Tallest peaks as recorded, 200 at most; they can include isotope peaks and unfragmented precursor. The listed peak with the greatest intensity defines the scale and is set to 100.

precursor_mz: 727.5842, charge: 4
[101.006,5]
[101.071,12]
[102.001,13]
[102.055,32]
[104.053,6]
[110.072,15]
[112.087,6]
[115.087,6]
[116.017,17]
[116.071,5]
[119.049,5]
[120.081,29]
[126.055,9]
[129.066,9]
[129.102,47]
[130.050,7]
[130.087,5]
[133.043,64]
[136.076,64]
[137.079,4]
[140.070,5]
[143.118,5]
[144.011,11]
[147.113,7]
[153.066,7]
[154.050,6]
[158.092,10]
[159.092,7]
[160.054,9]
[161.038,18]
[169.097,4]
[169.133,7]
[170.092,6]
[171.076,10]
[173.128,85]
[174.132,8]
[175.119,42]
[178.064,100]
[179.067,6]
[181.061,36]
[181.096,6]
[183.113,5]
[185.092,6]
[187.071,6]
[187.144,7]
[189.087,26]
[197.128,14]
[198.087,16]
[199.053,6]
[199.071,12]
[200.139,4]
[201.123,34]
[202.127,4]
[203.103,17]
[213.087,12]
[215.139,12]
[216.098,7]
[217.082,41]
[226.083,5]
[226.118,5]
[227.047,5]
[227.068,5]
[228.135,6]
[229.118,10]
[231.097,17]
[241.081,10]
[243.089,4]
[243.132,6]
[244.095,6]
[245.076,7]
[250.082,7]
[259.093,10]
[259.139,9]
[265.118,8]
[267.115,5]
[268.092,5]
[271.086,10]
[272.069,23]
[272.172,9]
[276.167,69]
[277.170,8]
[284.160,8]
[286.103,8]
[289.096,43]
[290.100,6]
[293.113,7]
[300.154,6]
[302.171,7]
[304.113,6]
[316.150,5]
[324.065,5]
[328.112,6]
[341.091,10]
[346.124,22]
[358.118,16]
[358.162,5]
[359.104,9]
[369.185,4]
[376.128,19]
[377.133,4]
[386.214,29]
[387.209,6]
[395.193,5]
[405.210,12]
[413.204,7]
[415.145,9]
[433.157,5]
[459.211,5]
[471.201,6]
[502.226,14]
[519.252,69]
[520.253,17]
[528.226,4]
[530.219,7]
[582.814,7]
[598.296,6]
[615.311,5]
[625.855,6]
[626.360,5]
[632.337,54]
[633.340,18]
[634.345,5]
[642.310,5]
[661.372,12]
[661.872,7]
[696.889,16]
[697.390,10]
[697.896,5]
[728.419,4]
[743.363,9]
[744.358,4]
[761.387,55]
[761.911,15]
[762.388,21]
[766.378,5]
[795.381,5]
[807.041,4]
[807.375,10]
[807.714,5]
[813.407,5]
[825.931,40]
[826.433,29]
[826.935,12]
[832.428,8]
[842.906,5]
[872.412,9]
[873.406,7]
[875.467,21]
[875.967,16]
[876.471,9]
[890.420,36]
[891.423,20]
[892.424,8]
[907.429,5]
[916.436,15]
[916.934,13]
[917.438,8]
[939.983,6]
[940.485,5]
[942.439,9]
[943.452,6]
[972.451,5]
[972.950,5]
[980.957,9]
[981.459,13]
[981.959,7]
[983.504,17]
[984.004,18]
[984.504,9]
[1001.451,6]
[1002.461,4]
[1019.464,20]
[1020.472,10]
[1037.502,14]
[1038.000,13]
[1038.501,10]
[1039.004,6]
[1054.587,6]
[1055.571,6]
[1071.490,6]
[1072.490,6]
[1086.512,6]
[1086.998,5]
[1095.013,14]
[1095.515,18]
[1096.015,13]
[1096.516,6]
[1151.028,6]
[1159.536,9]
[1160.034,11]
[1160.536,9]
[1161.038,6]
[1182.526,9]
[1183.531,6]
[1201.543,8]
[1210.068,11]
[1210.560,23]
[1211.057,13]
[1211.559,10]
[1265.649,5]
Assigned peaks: 175.119 y1 +R, 276.167 y2 +T, 405.210 y3 +E, 519.252 y4 +N, 632.337 y5 +I, 890.420 y7 +EE, 1019.464 y8 +E, 1182.526 y9 +Y, 842.906 y13 2+, 916.436 y14 2+ +F, 980.957 y15 2+ +E, 1037.502 y16 2+ +L, 1095.013 y17 2+ +D, 1159.536 y18 2+ +E, 1210.068 y19 2+ +T, 807.041 y19 3+, 289.096 b2 +C(+57.02)Q, 376.128 b3 +S, 158.092 y1-NH3, 259.139 y2-NH3, 502.226 y4-NH3, 615.311 y5-NH3, 743.363 y6-H2O, 872.412 y7-H2O, 1001.451 y8-H2O, 907.429 y14-H2O 2+, 972.451 y15-NH3 2+, 1151.028 y18-NH3 2+, 1201.543 y19-NH3 2+, 271.086 b2-H2O, 272.069 b2-NH3, 358.118 b3-H2O, 359.104 b3-NH3, 471.201 b4-H2O, 133.043 a1, 173.128 internal SL-CO, 183.113 internal SL-H2O, 187.144 internal LT-CO, 197.128 internal LT-H2O, 198.087 internal QS-H2O, 200.139 internal IN-CO, 201.123 internal SL, 203.103 internal TE-CO, 213.087 internal TE-H2O, 215.139 internal LT, 216.098 internal QS, 217.082 internal ED-CO, 227.068 internal ED-H2O, 228.135 internal IN, 229.118 internal DL, 231.097 internal TE, 241.081 internal EE-H2O, 243.132 internal LE, 245.076 internal ED, 259.093 internal EE, 265.118 internal YE-CO, 284.160 internal SLT-H2O, 293.113 internal YE, 302.171 internal SLT, 328.112 internal TED-H2O, 346.124 internal TED, 358.162 internal EDL, 459.211 internal LTED, 101.071 immonium Q, 102.055 immonium E, 104.053 immonium M, 112.087 immonium R-NH3, 120.081 immonium F, 136.076 immonium Y, 137.079 immonium Y M+1, 174.132 internal SL-CO M+1, 202.127 internal SL M+1, 277.170 y2 M+1, 290.100 b2 M+1, 377.133 b3 M+1, 520.253 y4 M+1, 633.340 y5 M+1, 634.345 y5 M+2, 807.375 y19 3+ M+1, 807.714 y19 3+ M+2, 891.423 y7 M+1, 892.424 y7 M+2, 916.934 y14 2+ M+1, 917.438 y14 2+ M+2, 972.950 y15-NH3 2+ M+1, 981.459 y15 2+ M+1, 981.959 y15 2+ M+2, 1002.461 y8-H2O M+1, 1020.472 y8 M+1, 1038.000 y16 2+ M+1, 1038.501 y16 2+ M+2, 1039.004 y16 2+ M+3, 1095.515 y17 2+ M+1, 1096.015 y17 2+ M+2, 1096.516 y17 2+ M+3, 1160.034 y18 2+ M+1, 1160.536 y18 2+ M+2, 1161.038 y18 2+ M+3, 1183.531 y9 M+1, 1210.560 y19 2+ M+1, 1211.057 y19 2+ M+2, 1211.559 y19 2+ M+3
Call: C(+57.02)QSLTEDLEFRKSMYEEEINETR
Est. probability: 99%
Modifications: carbamidomethylation on C1 | Chemical formula: C121H191N33O46S2 | Calculated mass: 2906.3062 Da | Precursor mass error: +0.5 ppm | Neutral mass: 2906.308 Da

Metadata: The specimen is from Homo sapiens. The protein sample was treated with trypsin for digestion. The experiment used HCD for fragmentation.